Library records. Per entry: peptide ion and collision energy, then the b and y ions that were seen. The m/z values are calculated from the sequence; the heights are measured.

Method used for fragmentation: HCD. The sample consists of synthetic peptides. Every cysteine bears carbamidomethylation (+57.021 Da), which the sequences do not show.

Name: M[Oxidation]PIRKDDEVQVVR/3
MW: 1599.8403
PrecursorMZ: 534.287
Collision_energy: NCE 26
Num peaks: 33
175.119 22 y1+
245.095 6 b2+
251.161 8 y4++
257.644 1 b4++
274.187 17 y2+
300.695 10 y5++
321.691 7 b5++
358.180 8 b3+
365.216 1 y6++
373.256 40 y3+
379.205 25 b6++
422.730 1 y7++
436.718 61 b7++
501.240 33 b8++
501.314 100 y4+
514.281 2 b4+
544.291 3 y9++
550.774 46 b9++
600.383 29 y5+
614.803 14 b10++
622.341 14 y10++
664.337 8 b11++
678.883 15 y11++
713.872 4 b12++
727.410 52 y12++
729.425 20 y6+
757.403 2 b6+
844.452 11 y7+
872.429 2 b7+
959.479 3 y8+
1001.472 3 b8+
1087.574 1 y9+
1100.541 2 b9+

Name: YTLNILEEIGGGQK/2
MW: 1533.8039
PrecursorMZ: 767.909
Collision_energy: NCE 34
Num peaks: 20
147.113 6 y1+
265.118 38 b2+
275.171 5 y2+
332.193 13 y3+
378.202 5 b3+
389.214 23 y4+
446.236 73 y5+
492.245 21 b4+
559.320 40 y6+
605.329 11 b5+
688.362 33 y7+
718.413 1 b6+
817.405 56 y8+
847.456 1 b7+
930.489 100 y9+
976.499 1 b8+
1043.573 26 y10+
1157.616 30 y11+
1270.700 14 y12+
1371.748 3 y13+

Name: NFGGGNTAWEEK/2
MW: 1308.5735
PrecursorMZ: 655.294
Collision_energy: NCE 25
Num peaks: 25
147.113 5 y1+
262.119 56 b2+
276.155 9 y2+
319.140 12 b3+
376.162 3 b4+
405.198 11 y3+
433.183 2 b5+
467.717 1 y8++
496.228 1 y9++
524.738 2 y10++
547.226 1 b6+
591.277 14 y4+
598.273 21 y11++
648.274 1 b7+
662.314 9 y5+
719.311 1 b8+
763.362 7 y6+
877.405 5 y7+
905.390 1 b9+
934.427 9 y8+
991.448 21 y9+
1034.433 1 b10+
1048.469 100 y10+
1163.475 1 b11+
1195.538 1 y11+

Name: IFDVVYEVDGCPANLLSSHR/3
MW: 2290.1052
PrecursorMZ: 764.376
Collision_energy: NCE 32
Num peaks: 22
175.119 22 y1+
261.160 32 b2+
312.178 6 y2+
376.187 85 b3+
475.255 24 b4+
486.242 42 y4+
497.775 15 y9++
599.326 27 y5+
663.815 13 y12++
712.410 17 y6+
713.349 23 y13++
737.387 7 b6+
826.453 28 y7+
859.402 31 y15++
908.936 10 y16++
958.470 7 y17++
994.543 100 y9+
1015.984 16 y18++
1154.573 13 y10+
1211.595 25 y11+
1326.622 30 y12+
1425.690 9 y13+

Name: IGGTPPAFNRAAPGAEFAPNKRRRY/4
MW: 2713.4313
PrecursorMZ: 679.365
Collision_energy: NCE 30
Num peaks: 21
171.113 11 b2+
182.081 1 y1+
228.134 8 b3+
329.182 9 b4+
338.182 1 y2+
426.235 1 b5+
521.283 3 y13+++
541.791 1 b11++
604.344 3 y9++
658.689 1 y17+++
704.384 1 y11++
707.712 2 y18+++
731.391 2 y19+++
763.742 24 y20+++
781.421 5 y13++
796.093 100 y21+++
829.775 3 y22+++
848.783 21 y23+++
852.458 1 y15++
867.790 61 y24+++
1153.611 1 b12+

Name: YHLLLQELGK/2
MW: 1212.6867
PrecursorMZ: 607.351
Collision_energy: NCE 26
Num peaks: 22
147.113 3 y1+
204.134 12 y2+
301.130 100 b2+
317.218 8 y3+
384.724 1 b6++
414.214 38 b3+
446.261 5 y4+
449.245 1 b7++
457.289 1 y8++
525.819 55 y9++
527.298 10 b4+
534.298 1 b9++
574.320 8 y5+
640.382 6 b5+
687.404 18 y6+
768.440 3 b6+
800.488 31 y7+
897.483 6 b7+
913.572 67 y8+
1010.567 4 b8+
1050.631 1 y9+
1067.588 2 b9+

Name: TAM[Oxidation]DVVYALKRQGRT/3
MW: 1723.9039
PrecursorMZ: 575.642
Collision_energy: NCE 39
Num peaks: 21
120.066 2 y1+
173.092 43 b2+
276.167 2 y2+
309.178 1 y5++
320.127 6 b3+
333.188 3 y3+
373.225 3 y6++
429.767 3 y7++
435.154 9 b4+
461.247 9 y4+
465.286 17 y8++
534.223 1 b5+
546.817 58 y9++
596.352 100 y10++
617.348 2 y5+
645.886 71 y11++
703.399 85 y12++
776.917 10 y13++
858.527 1 y7+
929.564 1 y8+
1092.627 2 y9+

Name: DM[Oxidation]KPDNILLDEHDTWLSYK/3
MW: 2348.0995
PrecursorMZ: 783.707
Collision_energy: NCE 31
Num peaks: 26
147.113 48 y1+
199.108 14 y3++
263.070 57 b2+
310.176 38 y2+
391.165 13 b3+
397.208 55 y3+
415.689 7 b7++
510.292 13 y4+
525.256 27 y8++
589.777 15 y9++
703.833 14 y11++
717.287 12 b6+
760.375 18 y12++
797.419 15 y6+
830.371 18 b7+
873.938 13 y14++
912.446 39 y7+
943.455 14 b8+
979.978 100 y16++
1044.026 24 y17++
1049.505 30 y8+
1171.566 17 b10+
1178.548 14 y9+
1293.575 34 y10+
1406.659 26 y11+
1519.743 19 y12+

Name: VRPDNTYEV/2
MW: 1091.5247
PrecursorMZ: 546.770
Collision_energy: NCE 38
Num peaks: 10
118.086 36 y1+
247.129 4 y2+
256.177 26 b2+
291.653 2 b5++
342.177 9 b6++
468.257 49 b4+
582.299 53 b5+
683.347 100 b6+
846.410 36 b7+
975.453 26 b8+

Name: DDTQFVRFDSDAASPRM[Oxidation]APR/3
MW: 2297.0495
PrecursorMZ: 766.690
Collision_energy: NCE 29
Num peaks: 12
175.119 28 y1+
231.061 11 b2+
272.172 53 y2+
372.203 10 y6++
460.167 7 b4+
486.756 100 y9++
587.785 26 y11++
607.236 11 b5+
718.833 7 y13++
1013.950 10 b18++
1124.501 23 b9+
1326.560 41 b11+

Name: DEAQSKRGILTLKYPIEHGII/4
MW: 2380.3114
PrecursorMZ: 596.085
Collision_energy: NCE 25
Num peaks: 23
132.102 31 y1+
245.077 18 b2+
245.186 5 y2+
389.727 26 y7++
439.266 3 y4+
493.257 5 b9++
535.298 100 b14+++
535.306 100 y9++
549.799 3 b10++
600.323 6 b11++
642.372 4 y11++
646.723 5 y17+++
648.358 8 b17+++
656.865 16 b12++
681.393 5 y6+
689.409 9 y18+++
694.044 21 b18+++
713.052 100 b19+++
720.912 39 b13++
750.746 51 b20+++
778.446 38 y7+
802.444 21 b14++
941.509 7 y8+